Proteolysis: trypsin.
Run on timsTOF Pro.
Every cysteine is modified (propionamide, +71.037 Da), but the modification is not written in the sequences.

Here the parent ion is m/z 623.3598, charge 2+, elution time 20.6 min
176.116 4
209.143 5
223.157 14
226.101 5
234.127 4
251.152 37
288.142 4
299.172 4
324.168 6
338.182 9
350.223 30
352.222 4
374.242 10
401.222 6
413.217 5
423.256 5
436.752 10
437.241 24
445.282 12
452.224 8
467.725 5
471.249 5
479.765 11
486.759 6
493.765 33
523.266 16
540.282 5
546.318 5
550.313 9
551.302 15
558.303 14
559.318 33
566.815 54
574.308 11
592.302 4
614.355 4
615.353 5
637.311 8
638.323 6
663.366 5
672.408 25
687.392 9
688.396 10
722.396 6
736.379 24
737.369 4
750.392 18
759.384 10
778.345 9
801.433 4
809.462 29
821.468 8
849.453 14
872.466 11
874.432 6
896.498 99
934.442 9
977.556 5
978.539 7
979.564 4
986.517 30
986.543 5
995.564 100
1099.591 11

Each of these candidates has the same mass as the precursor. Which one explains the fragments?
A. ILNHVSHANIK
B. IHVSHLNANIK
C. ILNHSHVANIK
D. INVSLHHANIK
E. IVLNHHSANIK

The answer is B, IHVSHLNANIK. Number of matched b and y ions: 10 for A, 19 for B, 10 for C, 10 for D and 10 for E.

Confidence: secure
Peak annotations:
a(2): 223.157
b(2): 251.152
int LNA: 299.172
int HVS: 324.168
int SHL: 338.182
b(3): 350.223
y(3): 374.242
b(7)^2+: 401.222
int LNAN: 413.217
y(4): 445.282
int SHLN: 452.224
b(9)^2+: 493.765
a(5): 546.318
b(10)^2+: 550.313
y(10)-17^2+: 558.303
y(5): 559.318
y(10)^2+: 566.815
b(5): 574.308
precursor-18^2+: 614.355
y(6): 672.408
b(6): 687.392
b(7): 801.433
y(7): 809.462
b(8): 872.466
y(8): 896.498
y(9)-18: 977.556
y(9)-17: 978.539
b(9): 986.517
y(9): 995.564
b(10): 1099.591